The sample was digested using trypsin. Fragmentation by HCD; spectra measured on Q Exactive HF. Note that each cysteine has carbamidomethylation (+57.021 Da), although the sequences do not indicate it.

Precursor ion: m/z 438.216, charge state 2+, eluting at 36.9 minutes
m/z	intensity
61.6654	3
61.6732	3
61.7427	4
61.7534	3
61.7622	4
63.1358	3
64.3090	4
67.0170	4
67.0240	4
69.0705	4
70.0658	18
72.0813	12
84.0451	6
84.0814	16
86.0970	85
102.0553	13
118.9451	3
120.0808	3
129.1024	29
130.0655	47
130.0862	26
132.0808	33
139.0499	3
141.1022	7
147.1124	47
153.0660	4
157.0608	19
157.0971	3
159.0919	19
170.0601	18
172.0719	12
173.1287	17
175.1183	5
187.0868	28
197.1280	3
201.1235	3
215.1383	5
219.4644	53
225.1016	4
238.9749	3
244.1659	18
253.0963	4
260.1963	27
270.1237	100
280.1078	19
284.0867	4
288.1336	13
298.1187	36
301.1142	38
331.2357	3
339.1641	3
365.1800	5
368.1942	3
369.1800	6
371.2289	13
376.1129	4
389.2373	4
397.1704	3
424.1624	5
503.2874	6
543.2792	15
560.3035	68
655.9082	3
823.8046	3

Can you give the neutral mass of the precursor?
Take the m/z, subtract 1.00728, multiply what remains by 2, and you get 874.417 Da.

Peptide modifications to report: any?
No, none to report.

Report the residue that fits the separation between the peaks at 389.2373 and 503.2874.
Peak-to-peak difference 114.0501; matches asparagine (N), residue mass 114.0429.

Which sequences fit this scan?
1. EWGNEIK (prob. 0.98)

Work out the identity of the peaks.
[(86.10, "immonium L/I"), (560.30, "y5"), (147.11, "y1"), (301.11, "GNE internal"), (298.12, "b2-H2O"), (129.10, "y1-H2O"), (260.20, "y2"), (130.09, "y1-NH3"), (159.09, "immonium W"), (84.08, "immonium K-NH3"), (543.28, "y5-NH3"), (288.13, "a2"), (371.23, "y3-H2O"), (102.06, "a1"), (84.05, "immonium E-H2O"), (503.29, "y4"), (365.18, "y6-NH3 2+"), (389.24, "y3")]

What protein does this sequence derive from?
V-type proton ATPase subunit (VhaM9.7-b, Q8SZ31), residues 76 to 82.

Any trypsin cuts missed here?
None were missed.

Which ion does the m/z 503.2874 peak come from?
Assignment for m/z 503.2874: y4, i.e. the last 4 residues (NEIK), charge 1+.

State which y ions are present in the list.
y1, y2, y3, y4 and y5.